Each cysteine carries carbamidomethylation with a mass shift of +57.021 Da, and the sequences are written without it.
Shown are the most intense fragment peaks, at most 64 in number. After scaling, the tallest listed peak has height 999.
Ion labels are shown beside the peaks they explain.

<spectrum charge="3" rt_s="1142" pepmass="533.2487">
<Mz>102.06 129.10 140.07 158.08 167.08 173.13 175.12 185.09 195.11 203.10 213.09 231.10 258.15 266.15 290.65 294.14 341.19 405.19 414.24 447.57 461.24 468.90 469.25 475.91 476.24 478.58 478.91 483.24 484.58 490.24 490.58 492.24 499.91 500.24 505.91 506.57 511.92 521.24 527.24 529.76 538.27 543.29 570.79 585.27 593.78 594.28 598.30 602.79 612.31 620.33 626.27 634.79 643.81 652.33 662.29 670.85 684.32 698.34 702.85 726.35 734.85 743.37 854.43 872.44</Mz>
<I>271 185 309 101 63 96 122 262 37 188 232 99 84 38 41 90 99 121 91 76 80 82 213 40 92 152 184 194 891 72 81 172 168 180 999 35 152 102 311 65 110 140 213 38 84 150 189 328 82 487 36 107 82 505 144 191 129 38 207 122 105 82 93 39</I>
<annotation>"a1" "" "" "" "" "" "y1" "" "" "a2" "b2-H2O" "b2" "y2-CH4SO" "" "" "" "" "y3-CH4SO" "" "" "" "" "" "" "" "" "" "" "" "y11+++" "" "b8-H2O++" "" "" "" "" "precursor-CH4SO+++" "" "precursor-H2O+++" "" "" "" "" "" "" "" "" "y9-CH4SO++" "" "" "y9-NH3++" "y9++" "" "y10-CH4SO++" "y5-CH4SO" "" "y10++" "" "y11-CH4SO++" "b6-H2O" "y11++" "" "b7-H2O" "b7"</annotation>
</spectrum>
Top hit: ETVEREKEQM[Oxidation]M[Oxidation]R, 0.90
PTMs: oxidation on M10 and oxidation on M11; Elemental formula: C62H108N20O25S2; Calculated mass: 1596.7236 Da; Mass error: +0.4 ppm; Protein: Ezrin (EZR, P15311); Precursor neutral mass: 1596.724 Da; Stretches of unproven order: E4-K7, E8-M11

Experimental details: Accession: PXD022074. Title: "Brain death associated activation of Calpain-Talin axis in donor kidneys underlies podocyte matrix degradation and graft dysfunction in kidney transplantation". The analysed material came from Homo sapiens. Recorded for this sample: run type: fraction series; material: kidney cortex biopsy, pooled; fraction: gel slice 10. Digestion of the proteins employed trypsin. Instrument: Q Exactive HF.